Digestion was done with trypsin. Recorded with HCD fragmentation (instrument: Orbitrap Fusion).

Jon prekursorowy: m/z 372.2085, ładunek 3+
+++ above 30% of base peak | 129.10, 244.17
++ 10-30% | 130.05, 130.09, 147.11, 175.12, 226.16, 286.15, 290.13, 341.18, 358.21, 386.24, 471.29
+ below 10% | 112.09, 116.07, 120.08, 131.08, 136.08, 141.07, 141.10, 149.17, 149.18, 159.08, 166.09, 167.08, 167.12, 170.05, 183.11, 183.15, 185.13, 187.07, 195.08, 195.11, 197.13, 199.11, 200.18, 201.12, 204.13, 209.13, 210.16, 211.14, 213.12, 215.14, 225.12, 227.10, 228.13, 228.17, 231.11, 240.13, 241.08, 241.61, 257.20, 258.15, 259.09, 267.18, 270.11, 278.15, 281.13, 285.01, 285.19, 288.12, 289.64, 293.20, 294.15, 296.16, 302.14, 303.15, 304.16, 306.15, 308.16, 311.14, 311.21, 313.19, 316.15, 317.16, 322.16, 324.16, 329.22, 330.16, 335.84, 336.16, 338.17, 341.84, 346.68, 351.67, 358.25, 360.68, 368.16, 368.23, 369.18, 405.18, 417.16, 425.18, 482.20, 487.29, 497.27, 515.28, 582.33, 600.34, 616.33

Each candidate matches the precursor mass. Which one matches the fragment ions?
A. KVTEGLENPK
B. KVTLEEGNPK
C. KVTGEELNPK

C

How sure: 99%
Annotation: 129.10 (y1-H2O) | 130.09 (y1-NH3) | 147.11 (y1) | 200.18 (a2) | 210.16 (b2-H2O) | 211.14 (b2-NH3) | 226.16 (y2-H2O) | 228.17 (b2) | 244.17 (y2) | 258.15 (b5 2+) | 270.11 (TGE-H2O internal) | 288.12 (TGE internal) | 311.21 (b3-H2O) | 329.22 (b3) | 341.18 (y3-NH3) | 358.21 (y3) | 358.25 (a4) | 368.23 (b4-H2O) | 386.24 (b4) | 417.16 (TGEE internal) | 471.29 (y4) | 487.29 (a5) | 497.27 (b5-H2O) | 515.28 (b5) | 582.33 (y5-H2O) | 600.34 (y5)